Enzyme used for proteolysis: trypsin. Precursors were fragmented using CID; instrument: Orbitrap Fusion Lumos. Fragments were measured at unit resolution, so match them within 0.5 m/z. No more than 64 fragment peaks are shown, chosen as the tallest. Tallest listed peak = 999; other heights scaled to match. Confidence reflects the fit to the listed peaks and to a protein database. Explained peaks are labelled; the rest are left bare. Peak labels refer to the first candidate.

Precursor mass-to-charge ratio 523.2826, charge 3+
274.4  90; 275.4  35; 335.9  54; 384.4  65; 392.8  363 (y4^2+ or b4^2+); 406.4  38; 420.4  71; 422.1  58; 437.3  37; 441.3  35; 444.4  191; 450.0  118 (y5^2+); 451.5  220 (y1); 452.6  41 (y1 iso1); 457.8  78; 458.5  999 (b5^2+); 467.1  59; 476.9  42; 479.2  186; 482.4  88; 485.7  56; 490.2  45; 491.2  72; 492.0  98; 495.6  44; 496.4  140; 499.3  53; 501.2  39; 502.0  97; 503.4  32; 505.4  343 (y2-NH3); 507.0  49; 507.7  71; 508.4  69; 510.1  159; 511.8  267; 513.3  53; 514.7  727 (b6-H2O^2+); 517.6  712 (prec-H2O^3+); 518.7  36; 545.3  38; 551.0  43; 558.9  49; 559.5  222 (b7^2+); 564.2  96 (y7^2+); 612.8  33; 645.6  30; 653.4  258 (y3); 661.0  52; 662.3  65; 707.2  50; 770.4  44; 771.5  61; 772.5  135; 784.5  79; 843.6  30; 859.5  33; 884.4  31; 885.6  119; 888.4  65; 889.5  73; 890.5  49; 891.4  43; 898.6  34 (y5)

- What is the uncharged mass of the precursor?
  1566.826 Da. Working: subtract the proton mass 1.00728 from the m/z, then multiply by 3.

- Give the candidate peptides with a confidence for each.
  #1 [+304.2071]-HNNNMMAK[+304.2071] [0.95]

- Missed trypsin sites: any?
  The peptide contains none.